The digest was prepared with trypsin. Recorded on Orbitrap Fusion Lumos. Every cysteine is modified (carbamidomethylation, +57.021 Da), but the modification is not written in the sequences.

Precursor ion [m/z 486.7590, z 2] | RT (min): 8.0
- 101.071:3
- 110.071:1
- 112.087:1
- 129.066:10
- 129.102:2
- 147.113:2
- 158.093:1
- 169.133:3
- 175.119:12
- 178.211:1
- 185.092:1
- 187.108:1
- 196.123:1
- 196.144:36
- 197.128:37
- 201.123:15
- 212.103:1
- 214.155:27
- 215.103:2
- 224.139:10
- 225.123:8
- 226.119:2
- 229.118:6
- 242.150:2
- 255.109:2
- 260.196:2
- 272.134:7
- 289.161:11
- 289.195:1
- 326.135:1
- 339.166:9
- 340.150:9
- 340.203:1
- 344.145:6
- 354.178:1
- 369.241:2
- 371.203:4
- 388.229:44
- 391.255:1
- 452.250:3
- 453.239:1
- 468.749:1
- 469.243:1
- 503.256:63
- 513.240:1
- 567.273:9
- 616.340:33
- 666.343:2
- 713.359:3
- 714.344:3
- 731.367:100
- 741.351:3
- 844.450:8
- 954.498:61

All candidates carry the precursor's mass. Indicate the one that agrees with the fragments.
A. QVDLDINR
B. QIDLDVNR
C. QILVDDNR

Answer: B, QIDLDVNR. A count of matched b and y ions gives 3 for A, 8 for B and 5 for C.

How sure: 99%
Fragment assignments: {"101.07": "a1", "112.09": "R-17 immonium", "158.09": "y1-17", "175.12": "y1", "187.11": "internal-DV-28", "201.12": "internal-ID-28", "214.16": "a2", "215.10": "internal-DV", "224.14": "b2-18", "225.12": "b2-17", "229.12": "internal-ID", "242.15": "b2", "272.13": "y2-17", "289.16": "y2", "339.17": "b3-18", "340.15": "b3-17", "344.15": "internal-DLD", "371.20": "y3-17", "388.23": "y3", "452.25": "b4-18", "503.26": "y4", "567.27": "b5-18", "616.34": "y5", "666.34": "b6-18", "713.36": "y6-18", "714.34": "y6-17", "731.37": "y6", "844.45": "y7"}